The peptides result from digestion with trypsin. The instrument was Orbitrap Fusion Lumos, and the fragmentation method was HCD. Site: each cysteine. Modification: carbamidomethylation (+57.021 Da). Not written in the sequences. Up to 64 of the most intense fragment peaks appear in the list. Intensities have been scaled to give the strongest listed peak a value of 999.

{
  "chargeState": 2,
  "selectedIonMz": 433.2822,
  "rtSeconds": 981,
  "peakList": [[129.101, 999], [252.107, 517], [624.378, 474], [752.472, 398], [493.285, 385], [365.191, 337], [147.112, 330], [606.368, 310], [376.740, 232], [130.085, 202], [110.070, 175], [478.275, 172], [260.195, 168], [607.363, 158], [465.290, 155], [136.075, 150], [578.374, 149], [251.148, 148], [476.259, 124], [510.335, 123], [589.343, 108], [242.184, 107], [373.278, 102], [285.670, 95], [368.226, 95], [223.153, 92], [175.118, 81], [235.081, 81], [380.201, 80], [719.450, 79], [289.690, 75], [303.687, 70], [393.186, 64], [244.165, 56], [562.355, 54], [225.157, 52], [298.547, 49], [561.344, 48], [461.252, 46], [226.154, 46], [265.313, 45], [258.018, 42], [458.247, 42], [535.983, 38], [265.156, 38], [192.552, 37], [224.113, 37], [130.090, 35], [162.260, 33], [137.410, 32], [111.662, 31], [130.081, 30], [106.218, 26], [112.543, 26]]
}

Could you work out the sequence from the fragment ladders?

Neutral precursor mass: 864.550 Da, from m/z 433.2822 at charge 2+.

The y-ion series, read from the C-terminus, with a start of 19.018 (water plus a proton):
y1 147.112: +128.094 = K
y2 260.195: +113.083 = L/I
y3 373.278: +113.083 = L/I
y4 510.335: +137.057 = H
y5 624.378: +114.043 = N
y6 752.472: +128.094 = K
Whole peptide (MH+) minus the last y ion: 113.09 = L/I

b series read N-terminus first; origin at a proton (1.007):
b2 242.184: +241.177 = a gap, perhaps K + L/I
b4 493.285: +251.101 = a gap, perhaps H + N
b5 606.368: +113.083 = L/I
b6 719.450: +113.082 = L/I
Delta (MH+ - H2O - last b): 128.10 = K

The spectrum matches IKNHILK, whose calculated mass is 864.555 Da. Caveat: nothing in these steps tells L from I.

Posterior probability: 0.99
Ions assigned:
H immonium	110.070
y1-18	129.101
y1-17	130.085
y1	147.112
internal HI-28	223.153
internal NH-28	224.113
b2-17	225.157
b2	242.184
internal HI	251.148
internal NH	252.107
y2	260.195
b5(2+)	303.687
internal NHI	365.191
y6-17(2+)	368.226
y3	373.278
y6(2+)	376.740
internal KNH	380.201
a4	465.290
b4-17	476.259
internal NHIL	478.275
b4	493.285
y4	510.335
a5	578.374
b5-17	589.343
b5	606.368
y5	624.378
b6	719.450
y6	752.472